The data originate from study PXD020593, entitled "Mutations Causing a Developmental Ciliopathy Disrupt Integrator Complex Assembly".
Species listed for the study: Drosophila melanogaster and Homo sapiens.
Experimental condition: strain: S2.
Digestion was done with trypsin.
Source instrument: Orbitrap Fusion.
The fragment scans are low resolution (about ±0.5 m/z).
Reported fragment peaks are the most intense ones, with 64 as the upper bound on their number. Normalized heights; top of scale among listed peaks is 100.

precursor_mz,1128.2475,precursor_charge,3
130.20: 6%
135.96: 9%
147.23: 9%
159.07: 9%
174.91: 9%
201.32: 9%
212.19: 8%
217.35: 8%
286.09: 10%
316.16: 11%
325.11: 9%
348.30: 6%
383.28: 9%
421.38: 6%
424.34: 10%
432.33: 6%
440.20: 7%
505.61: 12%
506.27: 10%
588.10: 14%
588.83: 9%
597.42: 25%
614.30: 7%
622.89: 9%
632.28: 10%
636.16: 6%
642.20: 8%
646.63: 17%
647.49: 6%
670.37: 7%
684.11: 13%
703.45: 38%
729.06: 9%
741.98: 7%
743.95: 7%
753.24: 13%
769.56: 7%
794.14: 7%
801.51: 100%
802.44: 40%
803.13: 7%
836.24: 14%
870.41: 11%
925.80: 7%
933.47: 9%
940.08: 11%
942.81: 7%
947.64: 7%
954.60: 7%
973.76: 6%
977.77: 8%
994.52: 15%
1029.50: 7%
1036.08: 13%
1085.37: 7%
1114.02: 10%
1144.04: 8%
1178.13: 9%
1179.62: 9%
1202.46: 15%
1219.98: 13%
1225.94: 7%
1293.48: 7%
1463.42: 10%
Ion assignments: -
Top hit: no reliable match